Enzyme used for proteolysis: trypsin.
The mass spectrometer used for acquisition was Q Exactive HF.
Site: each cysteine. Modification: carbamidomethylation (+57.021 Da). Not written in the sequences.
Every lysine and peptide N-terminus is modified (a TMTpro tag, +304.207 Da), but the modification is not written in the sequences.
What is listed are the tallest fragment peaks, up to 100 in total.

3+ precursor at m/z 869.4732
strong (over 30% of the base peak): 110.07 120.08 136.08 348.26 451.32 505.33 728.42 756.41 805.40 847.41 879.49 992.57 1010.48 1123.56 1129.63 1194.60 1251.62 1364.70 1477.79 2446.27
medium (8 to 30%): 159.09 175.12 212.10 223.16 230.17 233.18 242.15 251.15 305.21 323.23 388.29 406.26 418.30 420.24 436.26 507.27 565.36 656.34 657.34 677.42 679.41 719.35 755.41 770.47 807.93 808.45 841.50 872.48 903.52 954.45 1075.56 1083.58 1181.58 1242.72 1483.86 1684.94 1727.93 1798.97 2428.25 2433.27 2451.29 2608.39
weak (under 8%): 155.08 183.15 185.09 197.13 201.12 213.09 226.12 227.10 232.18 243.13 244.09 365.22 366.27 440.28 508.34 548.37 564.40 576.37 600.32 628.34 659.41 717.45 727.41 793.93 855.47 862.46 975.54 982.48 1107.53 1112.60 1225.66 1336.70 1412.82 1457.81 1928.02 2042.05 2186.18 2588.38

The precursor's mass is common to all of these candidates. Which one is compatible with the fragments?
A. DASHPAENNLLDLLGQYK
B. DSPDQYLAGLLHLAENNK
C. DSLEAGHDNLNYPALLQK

DSPDQYLAGLLHLAENNK (B). Totals of matched b and y ions: 2 for A, 25 for B and 3 for C.

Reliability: 0.99
Marked peaks:
  110.07 immonium H
  136.08 immonium Y
  185.09 int(SP)
  213.09 int(PD)
  223.16 int(LH-CO)
  242.15 int(LAG)
  244.09 int(DQ)
  251.15 int(LH)
  305.21 intact tag
  420.24 b1
  451.32 y1
  507.27 b2
  565.36 y2
  679.41 y3
  719.35 b4
  807.93 b12(2+)
  808.45 y4
  847.41 b5
  855.47 b13-H2O(2+)
  862.46 y5-NH3
  879.49 y5
  975.54 y6-NH3
  982.48 a6
  992.57 y6
  1010.48 b6
  1112.60 y7-NH3
  1123.56 b7
  1129.63 y7
  1194.60 b8
  1242.72 y8
  1251.62 b9
  1336.70 a10
  1364.70 b10
  1412.82 y10
  1477.79 b11
  1483.86 y11
  1727.93 b13
  1798.97 b14
  1928.02 b15
  2042.05 b16